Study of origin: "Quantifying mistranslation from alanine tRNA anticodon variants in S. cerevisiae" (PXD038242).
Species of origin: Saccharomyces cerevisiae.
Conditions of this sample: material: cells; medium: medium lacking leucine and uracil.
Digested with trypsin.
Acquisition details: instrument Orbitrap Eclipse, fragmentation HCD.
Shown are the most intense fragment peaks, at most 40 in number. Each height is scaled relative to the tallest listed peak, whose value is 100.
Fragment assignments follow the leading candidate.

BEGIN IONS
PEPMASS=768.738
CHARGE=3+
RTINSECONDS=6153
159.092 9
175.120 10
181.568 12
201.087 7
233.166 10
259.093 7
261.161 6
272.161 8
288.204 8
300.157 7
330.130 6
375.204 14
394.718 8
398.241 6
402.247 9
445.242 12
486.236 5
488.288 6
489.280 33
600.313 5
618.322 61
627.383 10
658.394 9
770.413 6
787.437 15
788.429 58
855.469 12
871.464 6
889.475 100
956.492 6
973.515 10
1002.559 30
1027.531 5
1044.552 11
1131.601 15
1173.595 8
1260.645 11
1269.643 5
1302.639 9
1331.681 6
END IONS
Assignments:
  889.48 y7
  618.32 y5
  788.43 y6
  489.28 y4
  1002.56 y8
  787.44 b6
  1131.60 y9
  375.20 b3
  445.24 y7^2+
  1044.55 b8
  1260.65 y10
  233.17 a2
  973.52 b7
  175.12 y1
  658.39 b5
  1302.64 b10
  159.09 imm. W
  402.25 y3
  1173.60 b9
  394.72 y6^2+
  272.16 internal TK[Acetyl]
  288.20 y2
  300.16 internal K[Acetyl]E
  259.09 internal EE
  201.09 internal AE
  261.16 b2
  1331.68 y11
  871.46 y7-18
  398.24 internal NLK[Acetyl]
  488.29 b4
  770.41 b6-17
  956.49 b7-17
  330.13 internal AEE
  486.24 internal K[Acetyl]EW
  1027.53 b8-17
  600.31 y5-18
Call: LFNLK[Acetyl]EWAEEITK[Acetyl]ESNLR, 0.90
Modified residues: acetylation on K5 and acetylation on K13
Molecular formula: C104H162N26O33
Calculated monoisotopic mass: 2303.1798 Da
Bond coverage: 16 of 17
Protein: Leucine--tRNA ligase, cytoplasmic (CDC60, P26637)
Position in protein: 780-797
Species: Saccharomyces cerevisiae
Stretches of unproven order: L1-F2